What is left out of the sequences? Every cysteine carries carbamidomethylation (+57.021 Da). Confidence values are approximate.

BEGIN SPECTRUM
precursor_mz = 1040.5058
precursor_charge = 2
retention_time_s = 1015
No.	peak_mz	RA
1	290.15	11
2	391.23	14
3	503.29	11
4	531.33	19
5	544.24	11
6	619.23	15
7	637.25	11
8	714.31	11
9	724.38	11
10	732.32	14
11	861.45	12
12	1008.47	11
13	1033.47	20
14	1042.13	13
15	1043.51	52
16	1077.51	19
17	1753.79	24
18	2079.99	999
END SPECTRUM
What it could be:
1. NTIYECPLDLSQDKIDR	60%
Neutral mass: 2078.997 Da
Fragment annotation: 290.15 [y2+]; 531.33 [y4+]; 861.45 [y7+]; 2079.99 [precursor+]

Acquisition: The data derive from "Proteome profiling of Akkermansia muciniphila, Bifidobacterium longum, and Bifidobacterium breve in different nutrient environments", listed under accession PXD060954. This sample is of Akkermansia muciniphila ATCC BAA-835 origin. Sample conditions: strain: ATCC BAA-835; treatment: monoculture; medium: BHI base medium; material: cell pellet; time: 24 h. The protease here was trypsin. The instrument in this experiment was timsTOF Pro.